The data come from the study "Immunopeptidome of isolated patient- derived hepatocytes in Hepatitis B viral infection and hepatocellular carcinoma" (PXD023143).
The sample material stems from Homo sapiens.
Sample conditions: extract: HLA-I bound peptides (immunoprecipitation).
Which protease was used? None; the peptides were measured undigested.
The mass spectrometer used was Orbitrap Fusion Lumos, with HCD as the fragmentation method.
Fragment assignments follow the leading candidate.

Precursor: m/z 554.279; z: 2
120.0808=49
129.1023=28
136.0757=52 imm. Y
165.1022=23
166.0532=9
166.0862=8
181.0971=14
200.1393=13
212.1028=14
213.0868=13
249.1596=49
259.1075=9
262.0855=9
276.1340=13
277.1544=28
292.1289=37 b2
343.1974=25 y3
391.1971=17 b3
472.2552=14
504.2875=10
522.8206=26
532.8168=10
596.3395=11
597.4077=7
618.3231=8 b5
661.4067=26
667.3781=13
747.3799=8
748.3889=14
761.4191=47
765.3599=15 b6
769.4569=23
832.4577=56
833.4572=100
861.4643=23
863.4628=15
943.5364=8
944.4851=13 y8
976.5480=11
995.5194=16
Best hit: YQVLNM(ox)PNL (confidence 0.99)
Modifications: oxidation on M6
Elemental formula: C49H78N12O15S
Calculated mass: 1106.5430 Da
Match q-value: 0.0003
Protein's organism: Staphylococcus aureus
Order not shown by the fragments: L4-N5, P7-L9